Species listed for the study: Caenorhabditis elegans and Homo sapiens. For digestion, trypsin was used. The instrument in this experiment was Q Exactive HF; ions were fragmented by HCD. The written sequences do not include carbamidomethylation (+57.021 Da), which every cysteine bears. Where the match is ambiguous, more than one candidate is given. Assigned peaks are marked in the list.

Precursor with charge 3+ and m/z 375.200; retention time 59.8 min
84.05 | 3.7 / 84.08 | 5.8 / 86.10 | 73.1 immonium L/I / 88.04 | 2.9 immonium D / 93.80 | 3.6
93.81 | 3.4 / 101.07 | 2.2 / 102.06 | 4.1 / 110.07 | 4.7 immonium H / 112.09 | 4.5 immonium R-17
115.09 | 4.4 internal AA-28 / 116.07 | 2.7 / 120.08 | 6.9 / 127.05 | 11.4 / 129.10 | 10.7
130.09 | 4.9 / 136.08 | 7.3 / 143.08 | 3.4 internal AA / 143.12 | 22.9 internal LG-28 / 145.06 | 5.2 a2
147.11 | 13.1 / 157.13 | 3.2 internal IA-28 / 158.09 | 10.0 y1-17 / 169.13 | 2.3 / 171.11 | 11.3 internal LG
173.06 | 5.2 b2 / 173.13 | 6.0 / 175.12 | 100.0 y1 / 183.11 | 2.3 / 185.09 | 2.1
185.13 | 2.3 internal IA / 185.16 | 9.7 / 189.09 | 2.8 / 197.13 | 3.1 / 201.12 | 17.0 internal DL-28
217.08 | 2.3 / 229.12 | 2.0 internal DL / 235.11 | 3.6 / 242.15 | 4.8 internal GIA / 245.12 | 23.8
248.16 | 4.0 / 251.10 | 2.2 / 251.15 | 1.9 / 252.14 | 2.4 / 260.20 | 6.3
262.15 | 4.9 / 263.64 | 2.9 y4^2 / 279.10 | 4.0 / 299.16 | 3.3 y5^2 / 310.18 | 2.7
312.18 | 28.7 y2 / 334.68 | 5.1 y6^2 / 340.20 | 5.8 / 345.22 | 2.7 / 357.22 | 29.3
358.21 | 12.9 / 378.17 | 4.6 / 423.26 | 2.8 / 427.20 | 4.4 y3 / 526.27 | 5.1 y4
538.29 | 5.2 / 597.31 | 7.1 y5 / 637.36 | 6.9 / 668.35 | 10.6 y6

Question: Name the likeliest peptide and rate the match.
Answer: GDLGIAAVDHR
P(correct): 0.99
Other contenders: none close

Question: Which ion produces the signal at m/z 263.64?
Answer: You are looking at y4^2 at m/z 263.64, which corresponds to the last 4 residues (VDHR), charge 2+.

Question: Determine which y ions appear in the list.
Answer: y1, y2, y3, y4, y5 and y6.